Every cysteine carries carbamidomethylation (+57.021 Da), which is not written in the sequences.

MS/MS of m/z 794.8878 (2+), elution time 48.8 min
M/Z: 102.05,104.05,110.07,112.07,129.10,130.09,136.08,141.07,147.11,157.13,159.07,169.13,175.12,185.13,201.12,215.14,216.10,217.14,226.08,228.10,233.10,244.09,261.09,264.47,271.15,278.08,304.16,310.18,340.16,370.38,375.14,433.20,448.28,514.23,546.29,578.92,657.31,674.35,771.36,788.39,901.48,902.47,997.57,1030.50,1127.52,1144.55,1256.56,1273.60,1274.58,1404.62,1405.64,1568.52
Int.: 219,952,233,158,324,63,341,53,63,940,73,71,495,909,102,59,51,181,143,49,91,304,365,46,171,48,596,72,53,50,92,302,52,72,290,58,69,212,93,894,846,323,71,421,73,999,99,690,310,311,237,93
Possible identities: {"ALMENELNQLEER": "99%"}
Mods: none; Error: +3.0 ppm; Backbone bonds with an ion: 11 of 12; Precursor neutral mass: 1587.761 Da; Residues the ladder does not order: A1-L2
Ion assignments: 102.05 immonium E; 104.05 immonium M; 157.13 a2; 175.12 y1; 185.13 b2; 226.08 internal-EN-H2O; 233.10 internal-ME-CO; 244.09 internal-EN; 261.09 internal-ME; 304.16 y2; 375.14 internal-MEN; 433.20 y3; 546.29 y4; 657.31 y5-NH3; 674.35 y5; 771.36 y6-NH3; 788.39 y6; 901.48 y7; 1030.50 y8; 1127.52 y9-NH3; 1144.55 y9; 1256.56 y10-NH3; 1273.60 y10; 1404.62 y11

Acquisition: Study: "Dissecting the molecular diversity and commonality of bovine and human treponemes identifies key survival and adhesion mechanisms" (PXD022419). Conditions of this sample: organism: Treponema pedis; material: cell pellet. Protease used: trypsin. Which instrument? Q Exactive.